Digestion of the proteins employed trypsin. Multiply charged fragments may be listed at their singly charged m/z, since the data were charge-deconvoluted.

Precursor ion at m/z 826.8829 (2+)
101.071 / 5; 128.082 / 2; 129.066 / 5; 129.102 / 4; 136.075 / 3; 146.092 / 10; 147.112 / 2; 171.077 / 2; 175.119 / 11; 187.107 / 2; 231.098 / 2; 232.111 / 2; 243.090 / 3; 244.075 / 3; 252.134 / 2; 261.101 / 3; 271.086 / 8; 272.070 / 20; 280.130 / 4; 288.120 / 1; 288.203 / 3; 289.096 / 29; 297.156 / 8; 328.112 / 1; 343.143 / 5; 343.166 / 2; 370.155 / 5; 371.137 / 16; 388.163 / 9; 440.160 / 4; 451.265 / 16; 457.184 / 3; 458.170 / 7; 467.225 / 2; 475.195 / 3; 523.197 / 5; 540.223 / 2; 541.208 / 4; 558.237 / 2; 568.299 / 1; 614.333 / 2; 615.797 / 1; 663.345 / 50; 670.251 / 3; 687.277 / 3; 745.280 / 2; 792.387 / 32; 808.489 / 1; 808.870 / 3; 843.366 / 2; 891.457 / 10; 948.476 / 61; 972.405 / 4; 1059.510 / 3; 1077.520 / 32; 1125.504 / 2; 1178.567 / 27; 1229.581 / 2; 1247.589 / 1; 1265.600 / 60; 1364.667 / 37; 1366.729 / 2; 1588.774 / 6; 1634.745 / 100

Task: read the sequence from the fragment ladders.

Precursor (2+) at m/z 826.8829: neutral mass 1651.751 Da.

y ladder (C-terminus first), start = water + proton (19.018):
y1 175.119: +156.101 = R
y2 288.203: +113.084 = L/I
y3 451.265: +163.062 = Y
y5 663.345: +212.080 = a gap that could be D + P
y6 792.387: +129.042 = E
y7 891.457: +99.070 = V
y8 948.476: +57.019 = G
y9 1077.520: +129.044 = E
y10 1178.567: +101.047 = T
y11 1265.600: +87.033 = S
y12 1364.667: +99.067 = V
What remains between the final y ion and the whole peptide (MH+)? 288.09 = a gap that could be C(+57.02) + Q

b series from the N-terminal end, starting value H+ (1.007):
b2 289.096: +288.089 = a gap that could be C(+57.02) + Q
b3 388.163: +99.067 = V
b4 475.195: +87.032 = S

That gives <288.089>VSTEGVE<212.080>YLR; these steps do not settle the rest. L = Leu or Ile.

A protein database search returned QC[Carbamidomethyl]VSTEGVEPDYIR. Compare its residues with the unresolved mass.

The gap of 288.089 is QC[Carbamidomethyl], calculated 288.089.
The gap of 212.080 is PD, calculated 212.080.
Total: 1651.751 Da calculated, 1651.751 Da from the precursor.

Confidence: high
Fragment matches: 101.071 = a1+ | 136.075 = imm Y | 175.119 = y1+ | 187.107 = int(VS) | 231.098 = int(TE) | 261.101 = a2+ | 271.086 = b2-H2O+ | 272.070 = b2-NH3+ | 288.120 = int(TEG) | 288.203 = y2+ | 289.096 = b2+ | 370.155 = b3-H2O+ | 371.137 = b3-NH3+ | 388.163 = b3+ | 451.265 = y3+ | 457.184 = b4-H2O+ | 458.170 = b4-NH3+ | 475.195 = b4+ | 558.237 = b5-H2O+ | 663.345 = y5+ | 687.277 = b6-H2O+ | 745.280 = b7-NH3+ | 792.387 = y6+ | 843.366 = b8-H2O+ | 891.457 = y7+ | 948.476 = y8+ | 972.405 = b9-H2O+ | 1059.510 = y9-H2O+ | 1077.520 = y9+ | 1178.567 = y10+ | 1247.589 = y11-H2O+ | 1265.600 = y11+ | 1364.667 = y12+